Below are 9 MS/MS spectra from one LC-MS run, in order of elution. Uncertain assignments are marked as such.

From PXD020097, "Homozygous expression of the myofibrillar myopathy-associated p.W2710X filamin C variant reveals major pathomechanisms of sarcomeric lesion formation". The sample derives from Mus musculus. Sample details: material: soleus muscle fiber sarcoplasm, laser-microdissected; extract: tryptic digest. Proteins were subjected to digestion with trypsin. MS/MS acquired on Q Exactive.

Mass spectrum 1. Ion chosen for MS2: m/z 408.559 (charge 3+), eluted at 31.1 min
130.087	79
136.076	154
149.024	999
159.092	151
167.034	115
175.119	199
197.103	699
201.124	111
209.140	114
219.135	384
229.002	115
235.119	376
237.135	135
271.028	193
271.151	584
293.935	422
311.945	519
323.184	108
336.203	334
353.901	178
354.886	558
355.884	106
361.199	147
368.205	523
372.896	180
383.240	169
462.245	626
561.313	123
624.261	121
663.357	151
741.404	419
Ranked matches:
- [Carbamidomethyl]-GRPPPTVTWR - 55%
Marked peaks:
mz,ion
462.25,y3
271.15,b2
368.21,b3
741.40,y6-H2O
175.12,y1
159.09,imm W
663.36,b6
361.20,y2
561.31,y4

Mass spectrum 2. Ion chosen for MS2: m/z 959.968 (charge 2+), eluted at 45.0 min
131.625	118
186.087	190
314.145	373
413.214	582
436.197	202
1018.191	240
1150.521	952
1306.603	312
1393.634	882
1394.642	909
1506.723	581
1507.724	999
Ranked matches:
- NAAGVISK[Formyl]GSESTGPVTC[Carbamidomethyl]R - 40%
Marked peaks:
mz,ion
1507.72,y14 13C
1150.52,y11
1394.64,y13 13C
1393.63,y13
413.21,b5
1506.72,y14
314.15,b4
1306.60,y12
436.20,y3
186.09,b2

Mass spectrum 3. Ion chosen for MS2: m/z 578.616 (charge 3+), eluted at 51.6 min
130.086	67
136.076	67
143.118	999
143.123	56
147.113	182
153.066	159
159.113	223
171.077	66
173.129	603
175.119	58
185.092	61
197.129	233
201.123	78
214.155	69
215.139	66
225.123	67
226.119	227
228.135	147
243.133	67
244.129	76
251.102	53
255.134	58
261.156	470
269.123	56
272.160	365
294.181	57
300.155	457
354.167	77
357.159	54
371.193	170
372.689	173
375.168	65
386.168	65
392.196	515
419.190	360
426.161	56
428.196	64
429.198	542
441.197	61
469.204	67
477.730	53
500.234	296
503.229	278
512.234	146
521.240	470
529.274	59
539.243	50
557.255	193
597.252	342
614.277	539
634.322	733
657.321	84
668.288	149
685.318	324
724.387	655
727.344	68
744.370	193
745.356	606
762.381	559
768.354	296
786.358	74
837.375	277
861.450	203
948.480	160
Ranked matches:
- [Carbamidomethyl]-LEEAGGATSVQIEMNK - 70%
Marked peaks:
mz,ion
143.12,a1
634.32,y5
745.36,y6-NH3
762.38,y6
429.20,b3
614.28,b6
392.20,y3
261.16,y2
521.24,y4
300.16,b2
272.16,a2
685.32,b7
500.23,b4
768.35,b8-H2O
503.23,y4-H2O
861.45,y7
557.26,b5
744.37,y6-H2O
147.11,y1
372.69,y6-H2O^2+
371.19,QIE internal
948.48,y8
228.14,VQ internal
657.32,a7
244.13,y2-NH3
786.36,b8
225.12,IE-H2O internal
243.13,IE internal
130.09,y1-NH3
215.14,IE-CO internal
375.17,y3-NH3
539.24,b5-H2O

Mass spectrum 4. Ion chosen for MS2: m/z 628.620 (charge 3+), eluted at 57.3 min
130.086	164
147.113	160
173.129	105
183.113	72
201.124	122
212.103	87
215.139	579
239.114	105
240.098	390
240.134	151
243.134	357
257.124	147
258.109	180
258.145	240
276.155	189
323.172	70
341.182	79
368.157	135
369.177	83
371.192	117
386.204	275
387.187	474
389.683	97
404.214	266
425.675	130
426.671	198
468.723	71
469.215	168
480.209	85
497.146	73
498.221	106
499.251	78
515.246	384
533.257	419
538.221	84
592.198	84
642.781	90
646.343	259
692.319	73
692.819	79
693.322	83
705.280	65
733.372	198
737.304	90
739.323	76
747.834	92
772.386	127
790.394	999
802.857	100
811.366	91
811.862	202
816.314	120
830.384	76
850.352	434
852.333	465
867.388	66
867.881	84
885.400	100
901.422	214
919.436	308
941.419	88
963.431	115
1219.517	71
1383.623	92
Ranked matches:
- LEQQVDDLEGSLEQEK + an aluminium ion in place of three protons (+23.958 Da) (site open) - 90%
Marked peaks:
mz,ion
790.39,y7
215.14,a2
387.19,y3-NH3
852.33,b7
533.26,y4
240.10,EQ-H2O internal
515.25,y4-H2O
243.13,b2
919.44,y8
386.20,y3-H2O
404.21,y3
646.34,y5
258.15,y2-H2O
901.42,y8-H2O
733.37,y6
276.16,y2
258.11,EQ internal
130.09,y1-NH3
147.11,y1
257.12,QQ internal
772.39,y7-H2O
201.12,SL internal
371.19,b3
173.13,SL-CO internal
499.25,b4
497.15,DD[Cation:Al]LE internal
183.11,SL-H2O internal

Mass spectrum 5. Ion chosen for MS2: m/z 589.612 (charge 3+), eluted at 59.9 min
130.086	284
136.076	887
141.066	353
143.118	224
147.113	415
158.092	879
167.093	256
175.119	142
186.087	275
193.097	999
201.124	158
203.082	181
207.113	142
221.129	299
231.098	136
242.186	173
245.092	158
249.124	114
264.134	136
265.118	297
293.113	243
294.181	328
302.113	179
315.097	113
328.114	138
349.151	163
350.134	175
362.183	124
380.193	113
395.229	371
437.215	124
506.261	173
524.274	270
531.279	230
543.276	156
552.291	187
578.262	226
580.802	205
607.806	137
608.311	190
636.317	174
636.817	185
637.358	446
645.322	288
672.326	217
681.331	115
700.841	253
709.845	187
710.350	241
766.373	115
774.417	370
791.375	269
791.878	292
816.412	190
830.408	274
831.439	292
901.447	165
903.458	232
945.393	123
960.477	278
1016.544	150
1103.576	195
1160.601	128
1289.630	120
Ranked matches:
- NAYEE[Carbamidomethyl]SLEHLETFK - 60%
- NAYEESLEH[Carbamidomethyl]LETFK - 10%
Too few site-determining ions to place the modification firmly.
Marked peaks, assuming the first:
mz,ion
136.08,imm Y
158.09,a2
637.36,y5
147.11,y1
395.23,y3
774.42,y6
294.18,y2
221.13,TF-CO internal
265.12,YE-CO internal
791.88,y12^2+ 13C
645.32,y10^2+
130.09,y1-NH3
186.09,b2
524.27,y4
791.38,y12^2+
700.84,y11-H2O^2+
293.11,YE internal
710.35,y11^2+ 13C
903.46,y7
1103.58,y9
552.29,y9^2+
709.85,y11^2+
636.82,y10-H2O^2+ 13C
636.32,y10-H2O^2+
506.26,y4-H2O
349.15,b3
201.12,SL internal
1016.54,y8
231.10,ET internal
362.18,LEH-H2O internal
1289.63,y10
249.12,TF internal
380.19,LEH internal

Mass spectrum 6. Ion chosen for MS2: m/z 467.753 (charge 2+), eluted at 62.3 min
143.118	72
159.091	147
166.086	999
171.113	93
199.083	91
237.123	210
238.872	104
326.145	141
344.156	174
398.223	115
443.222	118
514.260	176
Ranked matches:
- VASGQALAAF - 99%
Marked peaks:
mz,ion
166.09,y1
237.12,y2
514.26,b6
344.16,ASGQ internal
443.22,b5
171.11,b2
143.12,a2

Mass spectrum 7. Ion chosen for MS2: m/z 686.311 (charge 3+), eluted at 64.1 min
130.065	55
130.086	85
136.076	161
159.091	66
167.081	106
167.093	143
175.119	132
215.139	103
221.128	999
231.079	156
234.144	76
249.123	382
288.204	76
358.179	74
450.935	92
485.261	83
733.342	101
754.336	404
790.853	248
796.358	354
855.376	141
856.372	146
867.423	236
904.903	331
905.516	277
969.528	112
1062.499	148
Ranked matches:
- TFVEDQEFH[Carbamidomethyl]ISSFEER - 30%
- TFVEDQE[Carbamidomethyl]FHISSFEER - 5%
Too few site-determining ions to place the modification firmly.
Marked peaks, assuming the first:
mz,ion
221.13,a2
754.34,y6
249.12,b2
904.90,y14^2+
790.85,y12^2+
867.42,y7
855.38,y13^2+
175.12,y1
733.34,y11^2+

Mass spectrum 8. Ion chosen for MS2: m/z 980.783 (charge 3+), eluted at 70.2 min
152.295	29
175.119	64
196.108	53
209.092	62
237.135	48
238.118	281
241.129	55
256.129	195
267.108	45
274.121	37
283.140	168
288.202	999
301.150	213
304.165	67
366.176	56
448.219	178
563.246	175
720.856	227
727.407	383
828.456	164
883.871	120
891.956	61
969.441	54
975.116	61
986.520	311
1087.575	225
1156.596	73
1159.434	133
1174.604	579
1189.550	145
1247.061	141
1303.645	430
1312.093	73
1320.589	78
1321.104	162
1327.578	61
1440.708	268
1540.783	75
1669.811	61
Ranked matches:
- [Carbamidomethyl]-DKFDSC[Carbamidomethyl]SFDLEVHESTGTTPNIDIR - 70%
Marked peaks:
mz,ion
288.20,y2
1174.60,y11
1303.65,y12
727.41,y6
986.52,y9
1440.71,y13
720.86,y13^2+
1087.58,y10
301.15,b2
448.22,b3
563.25,b4
283.14,b2-H2O
828.46,y7
1189.55,y21^2+
1247.06,y22^2+
1159.43,b9
883.87,b14^2+
1320.59,y23^2+
1156.60,y11-H2O
1312.09,y23-NH3^2+
175.12,y1
366.18,EVH internal
237.14,VH internal
267.11,HE internal

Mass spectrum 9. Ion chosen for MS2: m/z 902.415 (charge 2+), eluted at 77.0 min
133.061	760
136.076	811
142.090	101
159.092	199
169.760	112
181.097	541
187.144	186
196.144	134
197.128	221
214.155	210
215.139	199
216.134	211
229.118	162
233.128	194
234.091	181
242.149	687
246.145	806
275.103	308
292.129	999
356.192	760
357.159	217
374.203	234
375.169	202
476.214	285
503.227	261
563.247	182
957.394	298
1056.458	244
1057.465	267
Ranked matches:
- YQTTFSDNVC[Carbamidomethyl]TLQLN - 90%
Marked peaks:
mz,ion
292.13,b2
136.08,imm Y
246.15,y2
133.06,y1
356.19,y3-H2O
242.15,LQ internal
275.10,b2-NH3
957.39,b8
476.21,b4-H2O
1057.47,b9 13C
503.23,C[Carbamidomethyl]TLQ internal
1056.46,b9
374.20,y3
197.13,TL-H2O internal
214.16,LQ-CO internal
375.17,b3-H2O
215.14,TL internal
187.14,TL-CO internal
229.12,y2-NH3